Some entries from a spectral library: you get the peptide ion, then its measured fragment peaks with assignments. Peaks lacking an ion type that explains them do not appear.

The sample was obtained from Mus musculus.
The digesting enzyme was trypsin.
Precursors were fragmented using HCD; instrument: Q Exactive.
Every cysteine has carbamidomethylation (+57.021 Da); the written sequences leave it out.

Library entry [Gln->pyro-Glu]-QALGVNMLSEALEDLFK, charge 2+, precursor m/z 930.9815
• 129.103/28 "y1-H2O"
• 130.086/11 "y1-NH3"
• 147.113/10 "y1"
• 157.098/4 "GV internal"
• 171.113/4 "LG internal"
• 201.123/4 "LS internal"
• 214.119/3 "VN internal"
• 218.096/3 "NM-CO internal"
• 246.092/8 "NM internal"
• 261.159/3 "LF internal"
• 268.166/9 "a3"
• 271.139/16 "GVN internal"
• 288.120/3 "SEA internal"
• 294.182/19 "y2"
• 296.162/46 "b3"
• 325.189/5 "a4"
• 353.183/99 "b4"
• 359.176/9 "NML internal"
• 384.224/5 "LGVN internal"
• 407.265/13 "y3"
• 424.256/46 "a5"
• 452.252/53 "b5"
• 522.296/20 "y4"
• 566.294/37 "b6"
• 651.338/19 "y5"
• 680.307/4 "b7-NH3"
• 697.335/93 "b7"
• 764.422/21 "y6"
• 810.419/14 "b8"
• 835.461/26 "y7"
• 964.509/24 "y8"
• 1051.532/100 "y9"
• 1146.612/4 "y10-H2O"
• 1164.616/48 "y10"
• 1295.652/26 "y11"
• 1392.676/13 "y12-NH3"
• 1409.703/64 "y12"
• 1508.778/3 "y13"
Conf.: 90%

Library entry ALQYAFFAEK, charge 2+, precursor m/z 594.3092
• 84.045/31 "imm(E-H2O)"
• 84.082/5 "imm(K-NH3)"
• 86.097/51 "imm(L/I)"
• 101.072/63 "imm(Q)"
• 102.056/3 "imm(E)"
• 120.081/25 "imm(F)"
• 129.103/8 "y1-H2O"
• 130.087/5 "y1-NH3"
• 136.076/4 "imm(Y)"
• 147.113/13 "y1"
• 157.134/100 "a2"
• 185.129/38 "b2"
• 191.119/3 "AF-CO internal"
• 219.114/4 "AF internal"
• 235.108/3 "YA internal"
• 242.150/10 "LQ internal"
• 258.145/8 "y2-H2O"
• 264.135/7 "QY-CO internal"
• 276.156/11 "y2"
• 292.129/4 "QY internal"
• 295.146/3 "FF internal"
• 313.188/19 "b3"
• 321.167/2 "y5^2"
• 347.193/23 "y3"
• 348.157/3 "FAE internal"
• 363.166/4 "QYA internal"
• 366.181/7 "AFF internal"
• 382.176/6 "YAF internal"
• 437.219/4 "AFFA internal"
• 476.253/3 "b4"
• 493.246/54 "y8-H2O^2"
• 494.262/30 "y4"
• 502.253/2 "y8^2"
• 529.246/2 "YAFF internal"
• 641.331/27 "y5"
• 712.368/38 "y6"
• 875.431/62 "y7"
• 985.481/4 "y8-H2O"
• 986.464/20 "y8-NH3"
• 1003.489/20 "y8"
Conf.: 99%

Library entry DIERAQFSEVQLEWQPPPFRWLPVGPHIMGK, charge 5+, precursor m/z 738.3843
• 315.145/15 "WQ internal"
• 335.175/4 "y3"
• 371.192/5 "QLE internal"
• 465.221/3 "b8-H2O^2"
• 468.260/6 "y9^2"
• 514.265/2 "b4"
• 529.749/6 "b9-H2O^2"
• 538.757/5 "b9^2"
• 539.259/5 "b9^2+i"
• 577.989/9 "y15^3"
• 588.297/4 "b10^2"
• 610.341/41 "y16^3"
• 652.323/4 "b11^2"
• 682.369/2 "y6"
• 708.859/6 "b12^2"
• 713.359/18 "b6"
• 817.953/8 "y14^2"
• 860.429/11 "b7"
• 866.482/22 "y15^2"
• 915.009/100 "y16^2"
• 929.446/2 "b8-H2O"
• 935.515/20 "y9"
• 947.463/9 "b8"
• 970.521/8 "y17-NH3^2"
• 1072.092/4 "y18^2"
• 1076.504/39 "b9"
• 1136.606/2 "y19^2"
• 1175.570/15 "b10"
• 1303.626/10 "b11"
• 1545.749/5 "b13"
Conf.: 99%

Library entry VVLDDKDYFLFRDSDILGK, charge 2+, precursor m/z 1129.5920
• 171.150/32 "a2"
• 199.145/34 "b2"
• 204.135/31 "y2"
• 317.219/34 "y3"
• 344.146/12 "LDD internal"
• 359.157/5 "DDK internal"
• 427.256/5 "b4"
• 430.303/47 "y4"
• 542.283/13 "b5"
• 632.363/30 "y6"
• 670.377/11 "b6"
• 747.399/5 "y7"
• 785.407/51 "b7"
• 858.951/49 "y14^2"
• 903.490/20 "y8"
• 914.945/38 "b15^2"
• 916.463/56 "y15^2"
• 948.473/19 "b8"
• 971.487/25 "b16^2"
• 973.985/18 "y16^2"
• 1028.026/43 "b17^2"
• 1030.531/44 "y17^2"
• 1050.557/20 "y9"
• 1056.542/22 "b18^2"
• 1095.540/7 "b9"
• 1120.574/100 "parent-H2O^2"
• 1163.644/23 "y10"
• 1310.716/17 "y11"
• 1355.679/6 "b11"
• 1473.779/63 "y12"
• 1511.786/5 "b12"
• 1588.796/35 "y13"
• 1626.828/18 "b13"
• 1716.895/12 "y14"
• 1828.887/39 "b15"
• 1941.967/16 "b16"
• 1946.975/11 "y16"
• 2055.042/5 "b17"
• 2060.037/5 "y17"
Conf.: 99%

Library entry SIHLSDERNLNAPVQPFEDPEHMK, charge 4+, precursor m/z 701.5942
• 197.129/7 "PV internal"
• 217.134/14 "b4-H2O^2"
• 245.129/7 "PF internal"
• 251.151/6 "IH internal"
• 320.172/7 "b3-H2O"
• 321.159/5 "y5^2"
• 325.188/12 "PVQ internal"
• 338.181/15 "b3"
• 489.197/8 "PFED internal"
• 565.254/22 "y9^2"
• 583.303/6 "b10^2"
• 640.324/35 "b11^2"
• 641.312/48 "y5"
• 653.328/7 "b6"
• 667.334/8 "b12-NH3^2"
• 675.843/100 "b12^2"
• 724.371/17 "b13^2"
• 756.333/10 "y6"
• 773.903/27 "b14^2"
• 837.933/12 "b15^2"
• 885.376/17 "y7"
• 1032.446/12 "y8"
• 1129.501/68 "y9"
• 1240.535/6 "y10-NH3"
• 1350.678/9 "b12"
Conf.: 99%

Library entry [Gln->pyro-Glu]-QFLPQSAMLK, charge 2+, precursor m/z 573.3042
• 84.045/7 "a1"
• 84.082/10 "imm(K-NH3)"
• 86.097/100 "imm(L/I)"
• 101.071/4 "imm(Q)"
• 120.081/17 "imm(F)"
• 129.103/13 "y1-H2O"
• 130.087/9 "y1-NH3"
• 147.113/16 "y1"
• 226.119/15 "PQ internal"
• 260.198/3 "y2"
• 379.204/2 "y7-NH3^2"
• 387.713/57 "y7^2"
• 391.238/3 "y3"
• 549.311/12 "y5"
• 677.364/7 "y6"
• 774.420/29 "y7"
Conf.: 95%